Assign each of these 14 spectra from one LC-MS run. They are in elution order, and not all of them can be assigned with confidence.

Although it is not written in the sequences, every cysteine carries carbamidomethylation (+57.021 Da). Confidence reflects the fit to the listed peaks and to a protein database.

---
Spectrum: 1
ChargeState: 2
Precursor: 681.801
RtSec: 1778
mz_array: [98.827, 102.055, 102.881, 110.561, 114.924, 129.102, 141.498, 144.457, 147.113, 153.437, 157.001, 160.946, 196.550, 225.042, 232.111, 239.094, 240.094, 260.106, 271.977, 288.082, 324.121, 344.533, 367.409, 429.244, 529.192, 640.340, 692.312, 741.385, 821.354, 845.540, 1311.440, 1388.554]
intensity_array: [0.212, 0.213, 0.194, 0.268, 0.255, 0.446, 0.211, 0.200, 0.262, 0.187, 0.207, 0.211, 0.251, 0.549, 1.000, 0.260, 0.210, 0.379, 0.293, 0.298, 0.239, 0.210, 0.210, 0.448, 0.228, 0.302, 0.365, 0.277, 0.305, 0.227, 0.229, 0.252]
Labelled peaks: 129.10 = y1-18 | 147.11 = y1 | 232.11 = a2 | 260.11 = b2 | 429.24 = y4 | 640.34 = y6 | 741.39 = y7
Match: CVACMTPNPNAK, probability 0.90
Protein match: E3 SUMO-protein ligase RanBP2 (RANBP2, A0A671X3V7)
Residues: 1662-1673

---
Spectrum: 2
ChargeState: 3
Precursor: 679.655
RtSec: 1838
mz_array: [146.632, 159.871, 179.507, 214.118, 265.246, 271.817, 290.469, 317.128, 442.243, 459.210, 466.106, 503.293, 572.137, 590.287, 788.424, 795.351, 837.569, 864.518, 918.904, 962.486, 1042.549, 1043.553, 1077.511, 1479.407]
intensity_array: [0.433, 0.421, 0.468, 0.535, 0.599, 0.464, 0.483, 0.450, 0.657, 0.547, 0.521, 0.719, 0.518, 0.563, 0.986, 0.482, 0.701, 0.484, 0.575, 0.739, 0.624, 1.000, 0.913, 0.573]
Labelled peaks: 503.29 = y4 | 788.42 = y7 | 962.49 = y9 | 1077.51 = y10
Match: TTTASAGNQQDSSGEVQSLR, probability 0.90
Protein match: Coronin (coro1a, A0A671Y936)
Residues: 414-433

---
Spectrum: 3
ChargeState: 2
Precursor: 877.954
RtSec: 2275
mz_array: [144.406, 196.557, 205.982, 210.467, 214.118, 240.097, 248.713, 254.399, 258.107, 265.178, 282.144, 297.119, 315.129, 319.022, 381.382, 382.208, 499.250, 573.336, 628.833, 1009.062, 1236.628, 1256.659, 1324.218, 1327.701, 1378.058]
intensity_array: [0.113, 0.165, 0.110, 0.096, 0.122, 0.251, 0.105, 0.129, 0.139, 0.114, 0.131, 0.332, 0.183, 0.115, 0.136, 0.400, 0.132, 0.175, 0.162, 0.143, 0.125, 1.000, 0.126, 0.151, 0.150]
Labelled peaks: 240.10 = b2-18 | 258.11 = b2 | 297.12 = b3-18 | 315.13 = b3 | 499.25 = b5 | 573.34 = y6 | 628.83 = y12(2+) | 1256.66 = y12 | 1327.70 = y13
Match: EQGLAPTTQQQGNALAK, probability 0.90
Protein match: Rho-related GTP-binding protein RhoG (rhogd, A0A671WF54)
Residues: 131-147

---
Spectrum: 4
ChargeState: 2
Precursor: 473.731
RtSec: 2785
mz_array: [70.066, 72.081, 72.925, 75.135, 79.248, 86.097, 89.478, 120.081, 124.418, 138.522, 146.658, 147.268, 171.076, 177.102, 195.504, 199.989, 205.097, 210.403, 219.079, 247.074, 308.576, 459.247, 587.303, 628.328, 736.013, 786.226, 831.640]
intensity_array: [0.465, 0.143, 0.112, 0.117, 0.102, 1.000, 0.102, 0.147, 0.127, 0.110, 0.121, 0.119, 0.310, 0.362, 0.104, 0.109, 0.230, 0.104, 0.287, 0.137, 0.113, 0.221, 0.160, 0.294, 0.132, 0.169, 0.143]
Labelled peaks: 86.10 = L/I immonium | 120.08 = F immonium | 219.08 = a2 | 247.07 = b2 | 459.25 = y3 | 587.30 = y4
Match: DMLQFHR, probability 0.98
Protein match: mannose-1-phosphate guanylyltransferase (GMPPB, A0A671XWE4)
Residues: 124-130

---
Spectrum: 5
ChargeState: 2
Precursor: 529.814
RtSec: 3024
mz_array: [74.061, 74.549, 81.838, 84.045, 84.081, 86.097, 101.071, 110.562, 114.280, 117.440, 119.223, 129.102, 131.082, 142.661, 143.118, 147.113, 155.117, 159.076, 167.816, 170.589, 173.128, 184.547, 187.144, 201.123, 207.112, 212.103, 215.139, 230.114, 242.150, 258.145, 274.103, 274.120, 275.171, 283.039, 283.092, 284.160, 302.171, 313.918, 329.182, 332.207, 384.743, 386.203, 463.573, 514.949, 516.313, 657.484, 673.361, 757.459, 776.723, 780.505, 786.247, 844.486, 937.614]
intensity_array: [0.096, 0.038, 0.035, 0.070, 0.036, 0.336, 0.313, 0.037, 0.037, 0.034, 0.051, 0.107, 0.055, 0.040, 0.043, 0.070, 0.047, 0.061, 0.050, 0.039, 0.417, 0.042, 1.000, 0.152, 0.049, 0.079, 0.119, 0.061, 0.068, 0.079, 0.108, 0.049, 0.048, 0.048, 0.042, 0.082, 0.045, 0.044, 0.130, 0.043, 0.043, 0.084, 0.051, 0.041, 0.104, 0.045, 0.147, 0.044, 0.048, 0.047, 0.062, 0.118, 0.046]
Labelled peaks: 74.06 = a1 | 84.05 = Q-17 immonium | 84.08 = K-17 immonium | 86.10 = L/I immonium | 101.07 = Q immonium | 129.10 = y1-18 | 147.11 = y1 | 173.13 = int(LS-28) | 187.14 = a2 | 201.12 = int(LS) | 215.14 = b2 | 242.15 = int(IQ) | 258.15 = y2-17 | 275.17 = y2 | 284.16 = b3-18 | 302.17 = b3 | 329.18 = int(SIQ) | 386.20 = y3-17 | 516.31 = y4 | 757.46 = y6 | 844.49 = y7
Match: TLSIQLQQK, probability 0.99
Protein match: Fibrinogen gamma chain (FGG, A0A671YIN0)
Residues: 148-156

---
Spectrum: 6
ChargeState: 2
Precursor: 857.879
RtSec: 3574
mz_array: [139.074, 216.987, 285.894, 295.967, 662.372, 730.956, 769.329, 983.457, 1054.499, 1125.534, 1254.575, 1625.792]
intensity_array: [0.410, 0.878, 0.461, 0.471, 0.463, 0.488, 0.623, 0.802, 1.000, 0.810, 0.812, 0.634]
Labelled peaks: 769.33 = y6 | 983.46 = y8 | 1054.50 = y9 | 1125.53 = y10 | 1254.58 = y11
Match: GQGM(+15.99)AEAATICNSNFK, probability 0.90
Protein match: Fumarylacetoacetase (FAH, A0A671THW5)
Residues: 321-336

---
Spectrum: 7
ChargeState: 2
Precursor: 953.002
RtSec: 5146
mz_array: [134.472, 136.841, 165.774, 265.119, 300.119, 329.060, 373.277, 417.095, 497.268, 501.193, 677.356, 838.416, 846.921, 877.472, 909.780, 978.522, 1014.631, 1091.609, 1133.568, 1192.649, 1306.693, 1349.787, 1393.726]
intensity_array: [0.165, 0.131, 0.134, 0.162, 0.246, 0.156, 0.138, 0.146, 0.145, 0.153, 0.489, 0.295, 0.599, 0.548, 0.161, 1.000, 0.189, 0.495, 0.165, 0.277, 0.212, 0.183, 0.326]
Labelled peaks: 300.12 = int(PSD) | 501.19 = int(PSDSN) | 677.36 = y7 | 838.42 = y17-17(2+) | 846.92 = y17(2+) | 877.47 = y9 | 978.52 = y10 | 1091.61 = y11 | 1192.65 = y12 | 1306.69 = y13 | 1393.73 = y14
Match: VLPSDSNTLTSLTTASAAR, probability 0.90
Protein match: Inter-alpha-trypsin inhibitor heavy chain 2 (ITIH2, A0A671XUQ4)
Residues: 526-544

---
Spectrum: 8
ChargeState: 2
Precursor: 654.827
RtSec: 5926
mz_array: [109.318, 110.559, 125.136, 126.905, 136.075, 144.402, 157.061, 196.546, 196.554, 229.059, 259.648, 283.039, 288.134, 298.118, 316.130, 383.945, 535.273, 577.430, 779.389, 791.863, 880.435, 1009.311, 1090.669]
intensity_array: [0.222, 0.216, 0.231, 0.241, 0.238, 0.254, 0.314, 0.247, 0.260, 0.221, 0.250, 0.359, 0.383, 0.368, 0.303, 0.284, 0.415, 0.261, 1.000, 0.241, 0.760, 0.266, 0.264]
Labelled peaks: 288.13 = a2 | 298.12 = b2-18 | 316.13 = b2 | 535.27 = y5 | 779.39 = y7 | 880.44 = y8
Match: EWITPFTTGEK, probability 0.90
Protein match: Short-chain specific acyl-CoA dehydrogenase, mitochondrial (ACADS, A0A671XPE7)
Residues: 133-143

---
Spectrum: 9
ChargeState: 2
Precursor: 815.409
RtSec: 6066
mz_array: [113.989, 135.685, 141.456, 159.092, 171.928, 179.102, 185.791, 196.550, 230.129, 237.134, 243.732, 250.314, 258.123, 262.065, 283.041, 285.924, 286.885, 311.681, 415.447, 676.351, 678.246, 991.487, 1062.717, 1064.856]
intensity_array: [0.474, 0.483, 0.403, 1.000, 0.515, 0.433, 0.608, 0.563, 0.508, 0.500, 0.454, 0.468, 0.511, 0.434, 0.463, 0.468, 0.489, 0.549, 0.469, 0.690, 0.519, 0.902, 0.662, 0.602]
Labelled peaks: 159.09 = W immonium | 230.13 = a2 | 258.12 = b2 | 676.35 = y6 | 991.49 = y9
Match: WAGGPGLDSITADEIK, probability 0.60; none of these, probability 0.40

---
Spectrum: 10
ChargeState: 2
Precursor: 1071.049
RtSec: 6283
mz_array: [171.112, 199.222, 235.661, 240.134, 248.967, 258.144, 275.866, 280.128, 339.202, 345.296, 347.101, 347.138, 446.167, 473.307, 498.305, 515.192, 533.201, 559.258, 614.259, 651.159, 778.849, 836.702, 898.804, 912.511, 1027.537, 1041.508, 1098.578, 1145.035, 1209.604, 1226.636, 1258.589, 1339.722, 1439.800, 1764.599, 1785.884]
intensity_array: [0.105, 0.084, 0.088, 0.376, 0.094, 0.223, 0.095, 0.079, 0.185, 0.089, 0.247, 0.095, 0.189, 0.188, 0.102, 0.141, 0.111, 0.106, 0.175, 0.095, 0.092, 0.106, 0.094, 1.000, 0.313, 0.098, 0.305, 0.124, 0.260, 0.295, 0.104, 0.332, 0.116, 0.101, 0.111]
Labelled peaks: 171.11 = b2 | 240.13 = b3-18 | 258.14 = b3 | 339.20 = b4-18 | 347.10 = int(CGE) | 347.14 = int(SVC) | 446.17 = int(VCGE) | 473.31 = y4 | 912.51 = y8 | 1027.54 = y9 | 1098.58 = y10 | 1209.60 = y11-17 | 1226.64 = y11 | 1339.72 = y12
Match: AVSVCGEVLQADPENVNVLK, probability 0.90
Protein match: DnaJ homolog subfamily C member 3 (dnajc3a, A0A671UUX2)
Residues: 322-341

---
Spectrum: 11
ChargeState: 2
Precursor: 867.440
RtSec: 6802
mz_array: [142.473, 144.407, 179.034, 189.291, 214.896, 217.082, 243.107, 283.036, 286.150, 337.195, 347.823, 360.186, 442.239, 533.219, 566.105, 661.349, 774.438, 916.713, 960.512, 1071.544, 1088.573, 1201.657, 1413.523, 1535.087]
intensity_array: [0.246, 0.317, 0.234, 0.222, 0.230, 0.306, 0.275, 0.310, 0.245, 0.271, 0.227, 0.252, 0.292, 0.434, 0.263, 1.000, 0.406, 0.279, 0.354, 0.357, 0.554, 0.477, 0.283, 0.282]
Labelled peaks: 217.08 = b2 | 533.22 = b5 | 661.35 = y6 | 774.44 = y7 | 960.51 = y8 | 1071.54 = y9-17 | 1088.57 = y9 | 1201.66 = y10
Match: DTTNTIQWLGQESLK, probability 0.90
Protein match: Histidine ammonia-lyase (HAL, A0A671U271)
Residues: 19-33

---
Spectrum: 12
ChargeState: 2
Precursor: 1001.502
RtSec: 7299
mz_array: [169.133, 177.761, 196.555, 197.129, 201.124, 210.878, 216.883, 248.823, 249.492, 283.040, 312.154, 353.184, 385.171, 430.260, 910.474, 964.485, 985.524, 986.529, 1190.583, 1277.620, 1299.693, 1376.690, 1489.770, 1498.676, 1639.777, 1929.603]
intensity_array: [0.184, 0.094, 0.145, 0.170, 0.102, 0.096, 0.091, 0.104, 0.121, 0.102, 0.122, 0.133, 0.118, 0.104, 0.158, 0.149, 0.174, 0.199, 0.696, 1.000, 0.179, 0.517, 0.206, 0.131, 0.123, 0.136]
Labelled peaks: 385.17 = b4 | 964.49 = y8 | 1190.58 = y10 | 1277.62 = y11 | 1376.69 = y12 | 1489.77 = y13
Match: GPTEQLVSPEPSVFEMVR, probability 0.90
Protein match: protein-serine/threonine phosphatase (PPM1B, A0A671XY65)
Residues: 227-244

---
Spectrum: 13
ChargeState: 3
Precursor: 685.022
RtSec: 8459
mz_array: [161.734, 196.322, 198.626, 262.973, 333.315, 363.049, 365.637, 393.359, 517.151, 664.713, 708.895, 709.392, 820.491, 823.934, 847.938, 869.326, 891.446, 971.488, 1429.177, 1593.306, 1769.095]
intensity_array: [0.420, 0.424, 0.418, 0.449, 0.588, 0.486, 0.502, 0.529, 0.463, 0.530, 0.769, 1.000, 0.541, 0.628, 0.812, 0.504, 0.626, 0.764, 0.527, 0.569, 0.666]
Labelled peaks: 708.90 = y12(2+) | 709.39 = y12(2+) isotope | 847.94 = y14(2+) | 891.45 = b16(2+)
Match: LGTSDYFGEIALLMNRPR, probability 0.60; none of these, probability 0.40

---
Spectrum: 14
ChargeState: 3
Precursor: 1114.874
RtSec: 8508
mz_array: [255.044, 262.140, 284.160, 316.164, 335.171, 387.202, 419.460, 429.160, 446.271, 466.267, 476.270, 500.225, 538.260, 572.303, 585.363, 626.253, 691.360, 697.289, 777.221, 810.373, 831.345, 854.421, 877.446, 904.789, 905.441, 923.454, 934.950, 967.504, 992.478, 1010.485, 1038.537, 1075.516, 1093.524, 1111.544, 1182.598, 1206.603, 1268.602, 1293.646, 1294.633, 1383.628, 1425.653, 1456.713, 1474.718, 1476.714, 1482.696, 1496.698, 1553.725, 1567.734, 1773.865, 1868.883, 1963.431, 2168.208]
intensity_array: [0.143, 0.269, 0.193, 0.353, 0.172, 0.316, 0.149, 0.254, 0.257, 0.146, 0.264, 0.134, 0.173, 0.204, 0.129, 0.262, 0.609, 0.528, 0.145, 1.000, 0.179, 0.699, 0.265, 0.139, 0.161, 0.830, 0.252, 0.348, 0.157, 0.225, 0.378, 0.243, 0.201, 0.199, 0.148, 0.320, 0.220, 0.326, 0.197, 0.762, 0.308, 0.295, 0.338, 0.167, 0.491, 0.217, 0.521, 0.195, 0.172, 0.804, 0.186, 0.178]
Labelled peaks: 262.14 = y2 | 316.16 = int(PAF) | 387.20 = int(PAFA) | 476.27 = y4 | 626.25 = b6 | 691.36 = y6 | 697.29 = b7 | 810.37 = b8 | 854.42 = y7 | 905.44 = b9-18 | 923.45 = b9 | 934.95 = y17(2+) | 967.50 = y8 | 992.48 = b10-18 | 1010.49 = b10 | 1038.54 = y9 | 1093.52 = b11-18 | 1111.54 = b11 | 1206.60 = b12-18 | 1268.60 = y11 | 1293.65 = b13-18 | 1294.63 = b13-17 | 1383.63 = y12 | 1425.65 = b27-17(2+) | 1456.71 = b14-18 | 1474.72 = b14 | 1482.70 = y13 | 1553.73 = y14 | 1868.88 = y17
Match: SHNTDAALLSTISYPAFAVDDDALYSQTLDK, probability 0.99
Protein match: Phosphorylase b kinase regulatory subunit (PHKB, A0A671TP95)
Residues: 309-339

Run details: Material from Sparus aurata was analysed. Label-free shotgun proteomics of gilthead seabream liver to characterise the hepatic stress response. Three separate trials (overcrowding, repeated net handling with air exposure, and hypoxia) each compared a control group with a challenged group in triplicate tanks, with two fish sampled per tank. Conditions of this sample: material: liver; trial: net handling; time: 45 days. The digestion used trypsin. Instrument = Q Exactive.